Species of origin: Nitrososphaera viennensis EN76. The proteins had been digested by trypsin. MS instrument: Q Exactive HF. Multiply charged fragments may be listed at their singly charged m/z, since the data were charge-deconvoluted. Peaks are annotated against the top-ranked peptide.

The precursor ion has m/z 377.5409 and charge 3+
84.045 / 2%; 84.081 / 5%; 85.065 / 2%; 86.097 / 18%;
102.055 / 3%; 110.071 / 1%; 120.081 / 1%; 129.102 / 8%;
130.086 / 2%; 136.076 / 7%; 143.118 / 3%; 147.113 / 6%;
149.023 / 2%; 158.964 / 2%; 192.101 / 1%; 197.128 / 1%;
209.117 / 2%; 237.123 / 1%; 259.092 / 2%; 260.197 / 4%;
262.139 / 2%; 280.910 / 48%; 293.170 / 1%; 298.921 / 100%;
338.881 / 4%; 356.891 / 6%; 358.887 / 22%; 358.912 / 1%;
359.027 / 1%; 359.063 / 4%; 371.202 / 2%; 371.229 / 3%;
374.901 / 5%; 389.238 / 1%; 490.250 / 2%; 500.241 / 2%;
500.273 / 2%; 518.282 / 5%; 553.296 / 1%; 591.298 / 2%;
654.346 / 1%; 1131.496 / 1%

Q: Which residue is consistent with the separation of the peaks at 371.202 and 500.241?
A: The spacing of 129.039 matches glutamate (E), whose residue mass is 129.043.

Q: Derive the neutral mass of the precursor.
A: Multiplying (m/z − 1.00728) by 3 gives a neutral mass of 1129.601 Da.

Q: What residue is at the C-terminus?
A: Lysine (K).

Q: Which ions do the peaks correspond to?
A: 147.113 = y1+ +K, 260.197 = y2+ +L, 389.238 = y3+ +E, 518.282 = y4+ +E, 371.202 = b4+, 500.241 = b5+ +E, 129.102 = y1-H2O+, 130.086 = y1-NH3+, 371.229 = y3-H2O+, 500.273 = y4-H2O+, 84.045 = imm. E-H2O, 84.081 = imm. K-NH3, 86.097 = imm. L/I, 102.055 = imm. E

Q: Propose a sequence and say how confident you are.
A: GNKAEIEELK (99%)

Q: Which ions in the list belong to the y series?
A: y1, y2, y3 and y4.

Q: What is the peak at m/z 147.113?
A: The identity of the m/z 147.113 peak is y1+: the last residue (K), charge 1+.